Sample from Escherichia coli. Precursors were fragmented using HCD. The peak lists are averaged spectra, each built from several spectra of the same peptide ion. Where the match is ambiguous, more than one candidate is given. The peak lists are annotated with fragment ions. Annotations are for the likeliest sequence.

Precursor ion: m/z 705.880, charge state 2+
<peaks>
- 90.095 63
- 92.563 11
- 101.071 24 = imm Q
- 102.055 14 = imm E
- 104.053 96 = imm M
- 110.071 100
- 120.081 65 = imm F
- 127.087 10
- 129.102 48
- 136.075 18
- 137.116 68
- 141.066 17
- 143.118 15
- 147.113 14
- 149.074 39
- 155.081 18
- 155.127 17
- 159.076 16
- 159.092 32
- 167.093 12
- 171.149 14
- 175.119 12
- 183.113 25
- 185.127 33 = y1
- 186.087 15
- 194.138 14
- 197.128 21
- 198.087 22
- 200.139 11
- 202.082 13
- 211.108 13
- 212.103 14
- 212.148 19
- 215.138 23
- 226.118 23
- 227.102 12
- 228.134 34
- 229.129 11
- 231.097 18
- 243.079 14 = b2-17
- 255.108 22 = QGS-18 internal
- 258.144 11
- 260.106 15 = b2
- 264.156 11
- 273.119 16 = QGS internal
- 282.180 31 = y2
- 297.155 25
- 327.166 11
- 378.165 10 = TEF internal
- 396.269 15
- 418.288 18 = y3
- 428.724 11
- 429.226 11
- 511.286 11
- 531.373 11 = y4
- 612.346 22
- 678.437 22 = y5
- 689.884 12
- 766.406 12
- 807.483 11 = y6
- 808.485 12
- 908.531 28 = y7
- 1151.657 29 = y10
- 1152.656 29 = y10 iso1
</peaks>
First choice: MQGSVTEFLK(+8.01)PR(+10.01) (prob. 0.99)
Formula: C49[13C]12H101N11[15N]6O18S; Theoretical neutral mass: 1409.7456 Da; Source protein: DNA-directed RNA polymerase subunit alpha (rpoA, P0A7Z4); Location: 1-12